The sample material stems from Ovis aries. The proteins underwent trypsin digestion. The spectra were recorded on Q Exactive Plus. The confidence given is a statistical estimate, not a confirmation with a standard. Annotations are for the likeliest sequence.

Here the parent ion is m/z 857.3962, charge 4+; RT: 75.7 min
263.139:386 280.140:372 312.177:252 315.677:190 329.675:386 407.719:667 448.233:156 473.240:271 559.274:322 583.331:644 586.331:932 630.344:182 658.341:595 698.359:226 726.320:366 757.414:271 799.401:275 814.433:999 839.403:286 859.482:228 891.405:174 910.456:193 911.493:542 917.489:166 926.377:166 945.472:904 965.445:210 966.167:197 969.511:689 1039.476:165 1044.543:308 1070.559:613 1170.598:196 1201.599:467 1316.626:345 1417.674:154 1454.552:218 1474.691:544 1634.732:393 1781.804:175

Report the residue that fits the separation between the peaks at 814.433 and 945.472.
The separation is 131.039, consistent with methionine (M) at residue mass 131.040.

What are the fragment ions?
312.18 y2 +HR, 583.33 y5 +SAL, 698.36 y6 +D, 799.40 y7 +T, 969.51 y9 +IG, 1070.56 y10 +T, 1201.60 y11 +M, 1316.63 y12 +D, 1417.67 y13 +T, 1474.69 y14 +G, 1634.73 y15 +C[Carbamidomethyl], 1781.80 y16 +F, 891.41 y16++, 559.27 b5, 280.14 b5++, 658.34 b6 +V, 329.68 b6++, 757.41 b7 +V, 814.43 b8 +G, 407.72 b8++, 945.47 b9 +M, 473.24 b9++, 1044.54 b10 +V, 839.40 y8-NH3, 630.34 a6

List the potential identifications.
1. HGHLNVVGMVGSIDNDFC[Carbamidomethyl]GTDMTIGTDSALHR | 0.99